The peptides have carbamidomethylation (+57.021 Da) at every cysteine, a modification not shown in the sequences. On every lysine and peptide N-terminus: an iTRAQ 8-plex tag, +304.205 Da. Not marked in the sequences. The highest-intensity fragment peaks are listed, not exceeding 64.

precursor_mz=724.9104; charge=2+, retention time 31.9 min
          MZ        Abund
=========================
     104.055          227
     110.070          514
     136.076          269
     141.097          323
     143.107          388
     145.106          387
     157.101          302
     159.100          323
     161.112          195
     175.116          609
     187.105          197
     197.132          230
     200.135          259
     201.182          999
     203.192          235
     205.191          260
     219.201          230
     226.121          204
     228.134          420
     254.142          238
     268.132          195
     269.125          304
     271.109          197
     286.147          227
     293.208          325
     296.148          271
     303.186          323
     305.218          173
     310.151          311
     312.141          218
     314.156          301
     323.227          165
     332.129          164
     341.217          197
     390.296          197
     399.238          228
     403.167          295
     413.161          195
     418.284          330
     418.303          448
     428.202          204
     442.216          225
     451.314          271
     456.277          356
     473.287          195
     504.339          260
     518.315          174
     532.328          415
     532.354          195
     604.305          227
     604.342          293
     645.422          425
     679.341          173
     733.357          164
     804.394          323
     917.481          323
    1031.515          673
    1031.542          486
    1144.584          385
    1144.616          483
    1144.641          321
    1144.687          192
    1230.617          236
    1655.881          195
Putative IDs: {"INIAEMAVQR": "firm"}
PTMs: only the fixed ones
Molecular formula: C55[13C]7H109N18[15N]O18S
Error: -4.2 ppm
Bond coverage: 6 of 9
Protein's organism: Rattus norvegicus
Observed mass: 1447.806 Da
Residues whose order the peaks leave open: E5-M6, A7-Q9
Explained peaks:
mz,ion
104.06,immonium M
175.12,y1
286.15,y2-NH3
390.30,a1
418.30,b1
473.29,y4
504.34,a2
645.42,b3
733.36,y6
804.39,y7
917.48,y8
1031.54,y9

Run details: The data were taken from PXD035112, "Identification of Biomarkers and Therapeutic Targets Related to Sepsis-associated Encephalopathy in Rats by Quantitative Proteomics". The sample was sourced from Rattus norvegicus. Experimental condition: strain: Sprague-Dawley; material: whole brain tissue; time: 24 h after surgery; mixed groups: cecal ligation and puncture sepsis and sham surgery. For digestion, trypsin was used. Instrument used: TripleTOF 5600.